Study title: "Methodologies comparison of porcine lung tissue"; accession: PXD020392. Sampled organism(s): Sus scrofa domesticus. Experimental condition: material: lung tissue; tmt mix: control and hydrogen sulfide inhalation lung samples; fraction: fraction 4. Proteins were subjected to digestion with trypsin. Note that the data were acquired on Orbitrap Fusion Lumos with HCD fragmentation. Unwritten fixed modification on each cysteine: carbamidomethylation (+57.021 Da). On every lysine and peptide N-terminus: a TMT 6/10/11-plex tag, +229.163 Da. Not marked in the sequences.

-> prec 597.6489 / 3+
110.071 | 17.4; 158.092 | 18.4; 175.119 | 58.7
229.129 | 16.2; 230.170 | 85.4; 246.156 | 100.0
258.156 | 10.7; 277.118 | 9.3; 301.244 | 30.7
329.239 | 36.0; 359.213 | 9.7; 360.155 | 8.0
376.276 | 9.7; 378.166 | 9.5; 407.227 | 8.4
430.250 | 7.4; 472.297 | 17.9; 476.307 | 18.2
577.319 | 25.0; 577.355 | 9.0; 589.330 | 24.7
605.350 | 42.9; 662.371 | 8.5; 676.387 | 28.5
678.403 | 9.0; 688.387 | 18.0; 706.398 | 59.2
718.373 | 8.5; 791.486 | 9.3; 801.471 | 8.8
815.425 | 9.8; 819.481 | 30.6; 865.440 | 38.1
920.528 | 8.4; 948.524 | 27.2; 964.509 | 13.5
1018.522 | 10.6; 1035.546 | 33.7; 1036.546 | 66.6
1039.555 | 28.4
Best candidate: EAFVHVVTLEDM[Oxidation]R (confidence 99%)
Elemental formula: C76[13C]4H128N19[15N]O24S | Calculated monoisotopic mass: 1789.9236 Da | Error: +0.7 ppm | Bonds covered: 6 of 12 | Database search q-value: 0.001 | Measured neutral mass: 1789.925 Da
Ion assignments: 175.12: y(1) | 359.21: b(1) | 430.25: b(2) | 577.32: b(3) | 676.39: b(4) | 407.23: b(5)++ | 158.09: y(1)-NH3 | 258.16: y(2)-CH4SO | 815.43: y(7)-CH4SO | 110.07: H immonium | 230.17: whole tag
Probable co-eluting peptide: VFETLEAR, 2+, precursor 597.34. Ions: 246.16: y(2) | 476.31: b(2) | 589.33: y(5) | 605.35: b(3) | 706.40: b(4) | 718.37: y(6) | 819.48: b(5) | 865.44: y(7) | 948.52: b(6)